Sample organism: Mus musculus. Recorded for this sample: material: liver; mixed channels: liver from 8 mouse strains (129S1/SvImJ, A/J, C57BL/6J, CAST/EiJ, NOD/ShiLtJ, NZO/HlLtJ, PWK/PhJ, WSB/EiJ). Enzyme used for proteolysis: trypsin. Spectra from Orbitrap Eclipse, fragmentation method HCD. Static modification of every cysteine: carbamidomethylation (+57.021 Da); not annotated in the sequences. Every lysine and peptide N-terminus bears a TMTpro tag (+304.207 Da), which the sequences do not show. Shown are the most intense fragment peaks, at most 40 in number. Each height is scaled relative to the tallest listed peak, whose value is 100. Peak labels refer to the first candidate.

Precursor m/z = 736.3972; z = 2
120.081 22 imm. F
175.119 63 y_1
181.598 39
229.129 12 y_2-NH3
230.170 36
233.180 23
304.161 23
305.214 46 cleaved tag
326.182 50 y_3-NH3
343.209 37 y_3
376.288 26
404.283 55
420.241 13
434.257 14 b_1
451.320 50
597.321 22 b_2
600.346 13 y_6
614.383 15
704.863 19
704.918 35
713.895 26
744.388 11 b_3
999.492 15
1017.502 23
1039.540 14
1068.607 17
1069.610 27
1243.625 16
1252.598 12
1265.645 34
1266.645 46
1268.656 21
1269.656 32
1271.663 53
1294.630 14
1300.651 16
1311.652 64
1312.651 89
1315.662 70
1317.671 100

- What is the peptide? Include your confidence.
  T(+27.99)YFQGSLPAR
Assignment confidence: 90%

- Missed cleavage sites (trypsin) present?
  Zero missed sites.

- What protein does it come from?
  2-iminobutanoate/2-iminopropanoate deaminase (Rida, P52760), residues 98 to 107.

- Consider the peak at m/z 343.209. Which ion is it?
  What appears at m/z 343.209 is y_3, namely the last 3 residues (PAR), charge 1+.

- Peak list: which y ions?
  y1, y3 and y6.